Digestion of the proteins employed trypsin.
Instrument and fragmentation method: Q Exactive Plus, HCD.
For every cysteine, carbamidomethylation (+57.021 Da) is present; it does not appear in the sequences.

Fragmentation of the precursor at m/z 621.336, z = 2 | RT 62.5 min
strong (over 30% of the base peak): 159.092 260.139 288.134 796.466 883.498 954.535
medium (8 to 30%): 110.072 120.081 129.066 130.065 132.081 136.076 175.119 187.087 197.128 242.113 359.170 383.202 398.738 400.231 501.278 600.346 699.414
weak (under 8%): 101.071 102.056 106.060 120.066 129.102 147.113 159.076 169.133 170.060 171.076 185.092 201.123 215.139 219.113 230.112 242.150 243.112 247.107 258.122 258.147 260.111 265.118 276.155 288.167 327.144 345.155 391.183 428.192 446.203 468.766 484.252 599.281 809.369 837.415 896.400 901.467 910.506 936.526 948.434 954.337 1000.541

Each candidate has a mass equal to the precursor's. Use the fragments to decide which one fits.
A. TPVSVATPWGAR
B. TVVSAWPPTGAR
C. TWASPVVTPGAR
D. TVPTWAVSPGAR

C (TWASPVVTPGAR).

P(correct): 99%
Labelled peaks: 101.071 int(GA-CO); 129.066 int(GA); 159.076 int(AS); 159.092 immonium W; 169.133 int(PV-CO); 175.119 y1; 185.092 int(SP); 197.128 int(PV); 201.123 int(VT); 258.122 int(WA); 260.139 a2; 288.134 b2; 327.144 int(WAS-H2O); 345.155 int(WAS); 359.170 b3; 383.202 y4-NH3; 398.738 y8^2; 400.231 y4; 428.192 b4-H2O; 446.203 b4; 468.766 y10-H2O^2; 484.252 y5-NH3; 501.278 y5; 600.346 y6; 699.414 y7; 796.466 y8; 883.498 y9; 936.526 y10-H2O; 954.535 y10